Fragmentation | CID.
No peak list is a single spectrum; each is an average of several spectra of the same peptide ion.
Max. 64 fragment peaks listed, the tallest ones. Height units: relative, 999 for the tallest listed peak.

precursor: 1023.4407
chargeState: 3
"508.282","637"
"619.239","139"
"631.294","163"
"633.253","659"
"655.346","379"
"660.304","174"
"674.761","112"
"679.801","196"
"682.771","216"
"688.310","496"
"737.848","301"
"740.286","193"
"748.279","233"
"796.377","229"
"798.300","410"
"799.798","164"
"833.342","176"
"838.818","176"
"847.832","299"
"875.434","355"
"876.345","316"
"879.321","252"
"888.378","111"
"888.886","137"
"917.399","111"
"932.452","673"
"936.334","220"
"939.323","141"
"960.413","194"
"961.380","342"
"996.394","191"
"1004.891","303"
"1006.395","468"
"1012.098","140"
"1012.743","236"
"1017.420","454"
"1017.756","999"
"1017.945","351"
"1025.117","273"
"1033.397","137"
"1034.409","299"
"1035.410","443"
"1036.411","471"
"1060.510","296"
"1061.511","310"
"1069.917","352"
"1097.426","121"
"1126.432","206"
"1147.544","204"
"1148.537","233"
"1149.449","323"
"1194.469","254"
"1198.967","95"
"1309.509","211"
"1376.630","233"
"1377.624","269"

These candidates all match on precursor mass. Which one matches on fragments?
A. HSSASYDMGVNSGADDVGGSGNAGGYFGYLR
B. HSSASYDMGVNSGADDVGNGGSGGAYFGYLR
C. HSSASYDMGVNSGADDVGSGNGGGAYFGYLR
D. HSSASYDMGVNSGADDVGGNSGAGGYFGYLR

D, that is, HSSASYDMGVNSGADDVGGNSGAGGYFGYLR. Counting the matched b and y ions gives 21 for A, 19 for B, 19 for C and 24 for D.

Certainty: very strong, 99%
Fragment ions: y4 = 508.28; y12++ = 631.29; b6 = 633.25; y5 = 655.35; y14-NH3++ = 679.80; b14++ = 682.77; y14++ = 688.31; y15++ = 737.85; b15++ = 740.29; b7 = 748.28; b17-NH3++ = 838.82; y7 = 875.43; b8 = 879.32; y18++ = 888.38; y18++ isotope = 888.89; y8 = 932.45; b9 = 936.33; y20++ = 960.41; b20++ = 961.38; b21++ = 1004.89; parent-NH3+++ = 1017.76; b22++ = 1033.40; b10 = 1035.41; b10 isotope = 1036.41; y10 = 1060.51; y10 isotope = 1061.51; b24++ = 1097.43; y11 = 1147.54; y11 isotope = 1148.54; b11 = 1149.45; b26-NH3++ = 1198.97; b28++ = 1309.51